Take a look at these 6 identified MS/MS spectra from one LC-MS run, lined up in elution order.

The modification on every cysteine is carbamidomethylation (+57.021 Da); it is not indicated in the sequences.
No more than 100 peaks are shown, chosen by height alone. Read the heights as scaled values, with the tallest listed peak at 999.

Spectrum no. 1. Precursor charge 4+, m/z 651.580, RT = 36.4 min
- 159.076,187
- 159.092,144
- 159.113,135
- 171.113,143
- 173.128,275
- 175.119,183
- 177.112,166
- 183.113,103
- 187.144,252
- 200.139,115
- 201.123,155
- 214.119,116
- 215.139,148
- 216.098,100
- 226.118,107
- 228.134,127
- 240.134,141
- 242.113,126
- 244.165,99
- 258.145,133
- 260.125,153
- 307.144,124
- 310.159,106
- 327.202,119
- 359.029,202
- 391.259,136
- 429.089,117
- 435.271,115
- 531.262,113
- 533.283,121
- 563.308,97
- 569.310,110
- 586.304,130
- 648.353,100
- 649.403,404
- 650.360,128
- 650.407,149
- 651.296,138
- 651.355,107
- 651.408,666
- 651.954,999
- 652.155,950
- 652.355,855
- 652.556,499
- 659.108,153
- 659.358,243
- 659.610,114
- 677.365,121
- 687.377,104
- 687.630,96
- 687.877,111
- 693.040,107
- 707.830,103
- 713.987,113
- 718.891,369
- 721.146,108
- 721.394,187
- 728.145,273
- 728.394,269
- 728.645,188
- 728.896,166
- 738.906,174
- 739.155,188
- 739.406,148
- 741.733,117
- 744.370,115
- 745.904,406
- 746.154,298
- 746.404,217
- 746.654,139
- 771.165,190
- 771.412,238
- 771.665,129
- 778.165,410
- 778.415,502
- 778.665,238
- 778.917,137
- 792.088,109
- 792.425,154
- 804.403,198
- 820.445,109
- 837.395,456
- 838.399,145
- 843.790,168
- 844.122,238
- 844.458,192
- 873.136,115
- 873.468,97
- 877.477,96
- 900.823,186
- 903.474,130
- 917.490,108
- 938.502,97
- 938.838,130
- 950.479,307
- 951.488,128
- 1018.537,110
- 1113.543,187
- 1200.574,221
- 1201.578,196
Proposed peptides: {"TGTLTTNRMTVVQSYICEKLCK": "99%"}
PTMs: only the fixed ones | Protein's organism: Drosophila melanogaster | Observed mass: 2602.291 Da
Explained peaks:
159.076	b2
242.113	b3-18
260.125	b3
307.144	y2
659.358	y5-18
677.365	y5
744.370	y18^3
837.395	y6
838.399	y6+i
950.479	y7
951.488	y7+i
1113.543	y8
1200.574	y9
1201.578	y9+i

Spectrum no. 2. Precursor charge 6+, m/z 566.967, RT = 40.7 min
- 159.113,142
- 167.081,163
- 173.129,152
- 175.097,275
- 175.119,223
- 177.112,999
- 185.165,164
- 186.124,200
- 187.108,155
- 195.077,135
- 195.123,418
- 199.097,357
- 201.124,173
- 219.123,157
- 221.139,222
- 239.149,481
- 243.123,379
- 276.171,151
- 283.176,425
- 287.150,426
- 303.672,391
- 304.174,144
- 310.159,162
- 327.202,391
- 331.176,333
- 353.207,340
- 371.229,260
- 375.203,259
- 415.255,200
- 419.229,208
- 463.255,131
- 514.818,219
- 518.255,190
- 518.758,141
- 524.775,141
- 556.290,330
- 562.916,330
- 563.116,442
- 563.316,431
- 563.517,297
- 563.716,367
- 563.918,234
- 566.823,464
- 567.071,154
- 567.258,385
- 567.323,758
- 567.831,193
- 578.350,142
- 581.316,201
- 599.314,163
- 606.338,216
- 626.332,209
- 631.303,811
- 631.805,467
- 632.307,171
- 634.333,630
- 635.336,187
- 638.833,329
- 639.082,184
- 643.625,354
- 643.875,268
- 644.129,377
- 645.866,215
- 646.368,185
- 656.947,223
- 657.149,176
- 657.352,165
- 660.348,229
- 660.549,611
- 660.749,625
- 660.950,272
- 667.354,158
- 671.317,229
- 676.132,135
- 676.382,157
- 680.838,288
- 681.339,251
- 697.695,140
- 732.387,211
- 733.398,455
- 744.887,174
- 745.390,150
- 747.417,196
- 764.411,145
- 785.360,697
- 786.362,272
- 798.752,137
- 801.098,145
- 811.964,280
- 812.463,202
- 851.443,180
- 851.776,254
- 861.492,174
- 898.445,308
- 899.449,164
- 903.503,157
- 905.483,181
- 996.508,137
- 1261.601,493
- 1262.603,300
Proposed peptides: {"VSQRYVIGTSSKVDLGAFKVPEHLNDAYFR": "99%"}
PTMs: none | Protein's organism: Drosophila melanogaster | Observed mass: 3395.758 Da
Explained peaks:
159.113	a2
175.119	y1
187.108	b2
371.229	internal VIGT
518.255	y8^2
518.758	y8^2+i
556.290	y4
606.338	a5
626.332	y16^3
631.303	y10^2
631.805	y10^2+i
632.307	y10^2+2i
634.333	b5
635.336	b5+i
671.317	y5
680.838	y11^2
681.339	y11^2+i
697.695	y18^3
733.398	b6
744.887	y12^2
745.390	y12^2+i
785.360	y6
786.362	y6+i
898.445	y7
899.449	y7+i
903.503	b8
996.508	y17^2
1261.601	y10
1262.603	y10+i

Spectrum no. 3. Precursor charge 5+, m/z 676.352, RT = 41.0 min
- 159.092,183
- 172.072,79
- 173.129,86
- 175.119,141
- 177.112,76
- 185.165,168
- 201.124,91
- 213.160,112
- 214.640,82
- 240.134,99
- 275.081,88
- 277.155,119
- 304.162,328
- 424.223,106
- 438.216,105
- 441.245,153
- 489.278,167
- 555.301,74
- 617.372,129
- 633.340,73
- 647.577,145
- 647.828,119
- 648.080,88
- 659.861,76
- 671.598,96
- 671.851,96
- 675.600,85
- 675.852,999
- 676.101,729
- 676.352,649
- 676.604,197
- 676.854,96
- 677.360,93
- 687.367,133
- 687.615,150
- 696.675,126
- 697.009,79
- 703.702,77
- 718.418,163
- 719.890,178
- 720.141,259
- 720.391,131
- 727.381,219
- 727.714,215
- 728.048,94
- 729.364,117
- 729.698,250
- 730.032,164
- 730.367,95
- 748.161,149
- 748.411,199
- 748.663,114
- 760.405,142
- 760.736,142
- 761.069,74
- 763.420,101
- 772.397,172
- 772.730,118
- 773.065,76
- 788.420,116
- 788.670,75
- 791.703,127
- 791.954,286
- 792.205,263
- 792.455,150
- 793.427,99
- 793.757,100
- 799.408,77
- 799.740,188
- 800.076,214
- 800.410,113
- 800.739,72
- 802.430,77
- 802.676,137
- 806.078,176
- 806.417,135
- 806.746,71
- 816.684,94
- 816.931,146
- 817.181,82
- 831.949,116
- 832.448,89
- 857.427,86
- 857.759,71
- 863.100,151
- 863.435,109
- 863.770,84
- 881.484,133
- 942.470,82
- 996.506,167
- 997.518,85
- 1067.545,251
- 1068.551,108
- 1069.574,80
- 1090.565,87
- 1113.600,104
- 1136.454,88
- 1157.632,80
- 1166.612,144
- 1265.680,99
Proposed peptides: {"GGGGCLLQEKVVASCAKHFIVVADYTKNSIR": "99%"}
PTMs: only the fixed ones | Observed mass: 3376.724 Da
Explained peaks:
172.072	b3
175.119	y1
275.081	internal GGC
441.245	y7^2
489.278	y4
617.372	y5
633.340	y11^2
676.352	p^5
703.702	y18^3
718.418	y6
727.381	y19^3
727.714	y19^3+i
728.048	y19^3+2i
760.405	y20^3
760.736	y20^3+i
761.069	y20^3+2i
763.420	y13^2
793.427	y21^3
793.757	y21^3+i
831.949	y14^2
832.448	y14^2+i
881.484	y7
996.506	y8
997.518	y8+i
1067.545	y9
1068.551	y9+i
1069.574	y28^3
1090.565	y19^2
1166.612	y10
1265.680	y11

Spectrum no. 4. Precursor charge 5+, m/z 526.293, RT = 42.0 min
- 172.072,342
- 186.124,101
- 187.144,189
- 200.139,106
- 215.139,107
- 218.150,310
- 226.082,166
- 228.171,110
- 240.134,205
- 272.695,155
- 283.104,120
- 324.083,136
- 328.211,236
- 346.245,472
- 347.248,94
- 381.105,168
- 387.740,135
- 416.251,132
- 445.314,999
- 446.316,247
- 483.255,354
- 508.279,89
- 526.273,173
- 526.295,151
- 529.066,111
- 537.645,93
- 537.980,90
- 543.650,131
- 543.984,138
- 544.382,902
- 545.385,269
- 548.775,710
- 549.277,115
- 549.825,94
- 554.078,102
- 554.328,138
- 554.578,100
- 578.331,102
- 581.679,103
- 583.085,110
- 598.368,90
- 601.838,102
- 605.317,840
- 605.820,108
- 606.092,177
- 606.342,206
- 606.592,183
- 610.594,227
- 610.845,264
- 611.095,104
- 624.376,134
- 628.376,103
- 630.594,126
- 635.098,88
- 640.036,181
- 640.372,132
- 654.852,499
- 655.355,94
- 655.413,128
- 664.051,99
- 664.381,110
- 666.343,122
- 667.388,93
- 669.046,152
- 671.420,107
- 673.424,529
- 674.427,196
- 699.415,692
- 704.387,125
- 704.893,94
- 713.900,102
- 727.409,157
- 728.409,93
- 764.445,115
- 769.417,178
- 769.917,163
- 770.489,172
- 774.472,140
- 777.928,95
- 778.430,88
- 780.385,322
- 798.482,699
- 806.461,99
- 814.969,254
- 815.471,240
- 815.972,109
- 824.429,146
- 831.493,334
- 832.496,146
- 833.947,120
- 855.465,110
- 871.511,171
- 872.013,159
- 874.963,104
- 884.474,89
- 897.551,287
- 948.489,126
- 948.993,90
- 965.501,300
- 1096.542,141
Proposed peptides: {"GNQDTIEKLTVRIQEAGTEVVKAK": "99%"}
PTMs: none | Protein's organism: Drosophila melanogaster | Observed mass: 2626.429 Da
Explained peaks:
172.072	b2
200.139	y2-18
218.150	y2
272.695	y5^2
283.104	b3-17
328.211	y6-18^2
346.245	y3
347.248	y3+i
387.740	y7^2
416.251	y8^2
445.314	y4
446.316	y4+i
526.295	p^5
543.650	y15^3
543.984	y15^3+i
544.382	y5
545.385	y5+i
655.413	y6-18
673.424	y6
674.427	y6+i
764.445	y14^2
774.472	y7
806.461	y15-17^2
814.969	y15^2
815.471	y15^2+i
815.972	y15^2+2i
831.493	y8
832.496	y8+i
871.511	y16^2
872.013	y16^2+i

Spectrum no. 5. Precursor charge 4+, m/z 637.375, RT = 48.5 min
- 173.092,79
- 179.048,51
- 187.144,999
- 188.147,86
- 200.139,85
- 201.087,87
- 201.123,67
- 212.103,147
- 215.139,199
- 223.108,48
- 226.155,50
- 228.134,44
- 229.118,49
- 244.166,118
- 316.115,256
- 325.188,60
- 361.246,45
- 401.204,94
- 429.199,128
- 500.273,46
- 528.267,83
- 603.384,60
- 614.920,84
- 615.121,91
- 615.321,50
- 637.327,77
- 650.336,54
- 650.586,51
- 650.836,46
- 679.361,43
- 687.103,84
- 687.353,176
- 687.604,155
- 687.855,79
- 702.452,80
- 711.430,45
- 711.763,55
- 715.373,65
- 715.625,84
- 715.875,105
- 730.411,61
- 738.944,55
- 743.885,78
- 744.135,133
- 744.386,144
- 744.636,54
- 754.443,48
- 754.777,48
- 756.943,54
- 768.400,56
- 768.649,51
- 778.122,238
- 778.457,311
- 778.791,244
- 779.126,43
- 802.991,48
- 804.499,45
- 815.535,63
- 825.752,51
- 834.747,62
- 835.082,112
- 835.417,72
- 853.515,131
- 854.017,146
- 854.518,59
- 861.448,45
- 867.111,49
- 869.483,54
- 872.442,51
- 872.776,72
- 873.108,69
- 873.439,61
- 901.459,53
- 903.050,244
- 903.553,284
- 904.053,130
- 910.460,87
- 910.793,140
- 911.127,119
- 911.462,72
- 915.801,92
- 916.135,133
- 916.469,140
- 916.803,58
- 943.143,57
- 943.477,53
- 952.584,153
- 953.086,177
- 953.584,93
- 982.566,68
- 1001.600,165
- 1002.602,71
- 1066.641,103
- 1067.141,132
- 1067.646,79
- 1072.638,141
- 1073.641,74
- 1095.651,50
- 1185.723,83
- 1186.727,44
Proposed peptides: {"TIAEDLVVTKYKLAGEIVNKTLK": "99%"}
PTMs: none | Observed mass: 2545.471 Da
Explained peaks:
187.144	a2
188.147	a2+i
215.139	b2
316.115	internal AED
361.246	y3
429.199	internal IAED
603.384	y5
702.452	y6
711.430	y19^3
711.763	y19^3+i
738.944	y13^2
754.443	y20^3
754.777	y20^3+i
778.122	y21^3
778.457	y21^3+i
778.791	y21^3+2i
779.126	y21^3+3i
802.991	y14^2
815.535	y7
853.515	y15^2
854.017	y15^2+i
854.518	y15^2+2i
903.050	y16^2
903.553	y16^2+i
904.053	y16^2+2i
952.584	y17^2
953.086	y17^2+i
953.584	y17^2+2i
1001.600	y9
1002.602	y9+i
1066.641	y19^2
1067.141	y19^2+i
1067.646	y19^2+2i
1072.638	y10
1073.641	y10+i
1185.723	y11
1186.727	y11+i

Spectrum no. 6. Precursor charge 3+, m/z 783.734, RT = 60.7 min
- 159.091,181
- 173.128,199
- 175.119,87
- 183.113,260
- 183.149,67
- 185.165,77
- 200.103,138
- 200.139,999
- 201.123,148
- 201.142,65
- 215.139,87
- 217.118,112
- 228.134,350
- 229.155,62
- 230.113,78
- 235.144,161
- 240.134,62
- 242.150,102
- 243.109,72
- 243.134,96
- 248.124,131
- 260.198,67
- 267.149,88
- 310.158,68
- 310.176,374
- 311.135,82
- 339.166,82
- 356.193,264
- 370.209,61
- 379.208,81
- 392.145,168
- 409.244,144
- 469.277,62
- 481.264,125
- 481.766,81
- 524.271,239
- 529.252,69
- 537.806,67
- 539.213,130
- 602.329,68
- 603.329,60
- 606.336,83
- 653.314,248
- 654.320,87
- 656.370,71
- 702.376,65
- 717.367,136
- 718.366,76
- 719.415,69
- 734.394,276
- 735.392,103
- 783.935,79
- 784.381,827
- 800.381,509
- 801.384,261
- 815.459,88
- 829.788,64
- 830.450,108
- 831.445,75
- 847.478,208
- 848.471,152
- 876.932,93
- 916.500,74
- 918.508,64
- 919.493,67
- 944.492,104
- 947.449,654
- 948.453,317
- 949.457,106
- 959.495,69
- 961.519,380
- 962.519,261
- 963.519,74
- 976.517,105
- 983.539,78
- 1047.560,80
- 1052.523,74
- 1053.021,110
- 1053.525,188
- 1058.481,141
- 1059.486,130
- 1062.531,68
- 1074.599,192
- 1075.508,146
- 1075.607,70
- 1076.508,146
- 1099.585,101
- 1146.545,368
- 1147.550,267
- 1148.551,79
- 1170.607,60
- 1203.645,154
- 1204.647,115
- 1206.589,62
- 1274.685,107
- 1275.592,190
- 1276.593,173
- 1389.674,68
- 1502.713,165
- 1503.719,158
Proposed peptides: {"NLQLQHLNIEAQFFEDVYK": "99%"}
PTMs: none | Protein's organism: Drosophila melanogaster | Observed mass: 2348.180 Da
Explained peaks:
200.103	internal AQ
200.139	a2
201.142	a2+i
215.139	internal IE-28
228.134	b2
242.150	internal LQ
243.134	internal IE
310.176	y2
339.166	b3-17
356.193	b3
370.209	internal QLQ
379.208	internal LQH
392.145	internal FED
409.244	y3
469.277	b4
481.264	b8^2
481.766	b8^2+i
524.271	y4
529.252	y8-18^2
537.806	b9^2
539.213	internal FFED
602.329	b10^2
653.314	y5
654.320	y5+i
717.367	b6-17
718.366	b6-17+i
734.394	b6
735.392	b6+i
800.381	y6
801.384	y6+i
830.450	b7-17
847.478	b7
876.932	y14^2
944.492	b8-17
947.449	y7
948.453	y7+i
949.457	y7+2i
961.519	b8
962.519	b8+i
963.519	b8+2i
1052.523	y17-18^2
1053.021	y17-17^2
1053.525	y17-17^2+i
1058.481	y8-17
1059.486	y8-17+i
1074.599	b9
1075.508	y8
1075.607	b9+i
1076.508	y8+i
1146.545	y9
1147.550	y9+i
1148.551	y9+2i
1203.645	b10
1204.647	b10+i
1274.685	b11
1275.592	y10
1276.593	y10+i
1502.713	y12
1503.719	y12+i

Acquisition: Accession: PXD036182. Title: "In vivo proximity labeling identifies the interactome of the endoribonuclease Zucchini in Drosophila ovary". The biological source of the sample is Drosophila melanogaster. Conditions of this sample: material: ovary; genotype: transgenic Zucchini-TurboID; treatment: bait: Zucchini-TurboID; extract: streptavidin-enriched biotinylated peptides. The protein sample was treated with trypsin for digestion. Spectra were acquired by HCD fragmentation; the instrument was Orbitrap Eclipse.